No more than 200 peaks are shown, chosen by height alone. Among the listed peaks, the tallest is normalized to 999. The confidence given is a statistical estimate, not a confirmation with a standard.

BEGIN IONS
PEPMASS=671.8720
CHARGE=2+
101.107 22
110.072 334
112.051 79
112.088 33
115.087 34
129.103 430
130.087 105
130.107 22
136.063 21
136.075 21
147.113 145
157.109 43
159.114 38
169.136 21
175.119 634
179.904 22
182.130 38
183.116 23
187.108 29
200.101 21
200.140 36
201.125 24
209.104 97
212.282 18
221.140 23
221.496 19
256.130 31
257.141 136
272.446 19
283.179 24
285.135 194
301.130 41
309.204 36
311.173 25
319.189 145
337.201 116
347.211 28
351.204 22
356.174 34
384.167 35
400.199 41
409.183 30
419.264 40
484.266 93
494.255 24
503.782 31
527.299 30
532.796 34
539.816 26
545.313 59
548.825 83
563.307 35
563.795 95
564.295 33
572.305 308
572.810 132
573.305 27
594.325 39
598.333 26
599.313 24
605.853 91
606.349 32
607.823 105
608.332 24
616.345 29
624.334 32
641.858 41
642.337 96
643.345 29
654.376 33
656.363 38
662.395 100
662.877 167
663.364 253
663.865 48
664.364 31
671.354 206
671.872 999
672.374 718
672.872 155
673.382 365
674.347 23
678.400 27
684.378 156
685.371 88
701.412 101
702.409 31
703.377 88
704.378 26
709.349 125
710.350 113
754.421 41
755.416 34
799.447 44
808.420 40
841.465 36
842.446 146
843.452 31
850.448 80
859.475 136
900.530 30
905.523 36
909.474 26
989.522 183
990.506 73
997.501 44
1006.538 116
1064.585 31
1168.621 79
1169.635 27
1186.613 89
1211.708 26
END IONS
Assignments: {"175.119": "y1", "701.412": "y6", "351.204": "y6++", "859.475": "y8", "1006.538": "y9", "503.782": "y9++", "572.305": "y10++", "607.823": "y11++", "200.140": "b2", "337.201": "b3", "484.266": "b4", "642.337": "b6", "1168.621": "b11", "157.109": "y1-H2O", "684.378": "y6-NH3", "841.465": "y8-H2O", "842.446": "y8-NH3", "989.522": "y9-NH3", "563.307": "y10-H2O++", "563.795": "y10-NH3++", "599.313": "y11-NH3++", "182.130": "b2-H2O", "183.116": "b2-NH3", "319.189": "b3-H2O", "624.334": "b6-H2O", "808.420": "b8-H2O", "101.107": "a1", "309.204": "a3", "663.364": "p-NH3++", "671.872": "p++", "159.114": "int SV-CO", "187.108": "int SV", "209.104": "int AH", "256.130": "int SAP", "257.141": "int HF-CO", "285.135": "int HF", "356.174": "int AHF", "110.072": "imm. H", "112.088": "imm. R-NH3", "564.295": "y10-NH3++ isotope", "572.810": "y10++ isotope", "643.345": "b6 isotope", "663.865": "p-NH3++ isotope", "664.364": "p-NH3++ 2nd isotope", "672.374": "p++ isotope", "672.872": "p++ 2nd isotope", "702.409": "y6 isotope", "843.452": "y8-NH3 isotope"}
Interpretation: KAHFSAPSSVRR (prob. 0.99)
Modified residues: none | Molecular formula: C58H95N21O16 | Mass error: +2.1 ppm | Intensity explained: 62% | Cleavages seen: 6 of 11 | Protein: Ribosomal protein L26 (NCU03565, Q1K4V7) | Location: 17-28 | Residues whose order the peaks leave open: S5-A6, P7-R11

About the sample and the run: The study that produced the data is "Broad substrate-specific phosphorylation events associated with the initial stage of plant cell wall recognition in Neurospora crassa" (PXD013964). Material from Neurospora crassa was analysed. Recorded for this sample: strain: FGSC 2489; genotype: wild type; medium: Vogel's salts, pre-grown on 2% sucrose; treatment: D-xylose; dose: 2 mM; time: 2 minute. Proteins were proteolysed with trypsin. Tandem mass spectra were obtained on Q Exactive.